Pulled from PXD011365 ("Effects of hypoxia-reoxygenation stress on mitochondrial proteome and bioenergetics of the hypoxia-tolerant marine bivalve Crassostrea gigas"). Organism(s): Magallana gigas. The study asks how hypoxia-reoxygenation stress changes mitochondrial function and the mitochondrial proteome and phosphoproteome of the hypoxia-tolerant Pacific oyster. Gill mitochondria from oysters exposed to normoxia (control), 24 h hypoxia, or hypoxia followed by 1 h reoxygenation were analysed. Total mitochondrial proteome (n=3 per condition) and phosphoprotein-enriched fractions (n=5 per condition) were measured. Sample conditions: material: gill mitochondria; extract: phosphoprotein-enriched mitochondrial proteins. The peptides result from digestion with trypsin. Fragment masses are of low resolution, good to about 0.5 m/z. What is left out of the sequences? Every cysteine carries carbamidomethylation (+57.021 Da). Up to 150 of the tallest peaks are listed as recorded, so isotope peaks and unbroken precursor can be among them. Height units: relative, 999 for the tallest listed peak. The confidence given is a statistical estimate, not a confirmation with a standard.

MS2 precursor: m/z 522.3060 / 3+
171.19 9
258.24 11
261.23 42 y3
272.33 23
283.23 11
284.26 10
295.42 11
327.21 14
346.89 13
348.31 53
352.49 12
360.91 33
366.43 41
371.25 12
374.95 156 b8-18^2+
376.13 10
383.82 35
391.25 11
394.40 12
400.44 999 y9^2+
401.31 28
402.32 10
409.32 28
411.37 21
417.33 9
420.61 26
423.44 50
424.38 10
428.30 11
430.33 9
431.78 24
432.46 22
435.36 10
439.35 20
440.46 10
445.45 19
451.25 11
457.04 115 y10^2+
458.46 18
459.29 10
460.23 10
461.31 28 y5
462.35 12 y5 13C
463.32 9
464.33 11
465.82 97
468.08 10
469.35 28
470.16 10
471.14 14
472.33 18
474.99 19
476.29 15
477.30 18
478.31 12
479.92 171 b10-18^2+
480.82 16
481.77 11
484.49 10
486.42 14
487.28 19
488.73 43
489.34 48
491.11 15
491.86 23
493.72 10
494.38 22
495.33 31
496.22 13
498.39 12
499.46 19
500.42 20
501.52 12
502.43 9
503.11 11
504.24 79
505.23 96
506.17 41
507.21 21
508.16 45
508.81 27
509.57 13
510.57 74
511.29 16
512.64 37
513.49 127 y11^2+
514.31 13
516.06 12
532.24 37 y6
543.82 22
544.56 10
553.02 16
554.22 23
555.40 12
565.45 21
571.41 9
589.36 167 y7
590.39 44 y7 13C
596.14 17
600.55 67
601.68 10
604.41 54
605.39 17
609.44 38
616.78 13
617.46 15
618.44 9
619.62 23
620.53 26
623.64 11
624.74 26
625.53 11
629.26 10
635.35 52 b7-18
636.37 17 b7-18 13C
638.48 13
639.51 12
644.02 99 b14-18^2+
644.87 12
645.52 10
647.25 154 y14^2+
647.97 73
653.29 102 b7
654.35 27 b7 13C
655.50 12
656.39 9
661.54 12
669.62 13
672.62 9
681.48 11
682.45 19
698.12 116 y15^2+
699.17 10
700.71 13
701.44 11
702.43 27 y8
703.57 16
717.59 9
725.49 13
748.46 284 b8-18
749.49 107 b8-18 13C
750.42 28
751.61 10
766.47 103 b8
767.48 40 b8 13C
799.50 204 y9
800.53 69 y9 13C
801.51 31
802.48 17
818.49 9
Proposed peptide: GLTPNGLLPLGALSGGK
Assignment confidence: almost certain, 99%
Error: -1.4 ppm
Share of listed intensity explained: 56%
Bond coverage: 10 of 16
Residues whose order the peaks leave open: G1-L2, P4-G6, L13-S14, G15-K17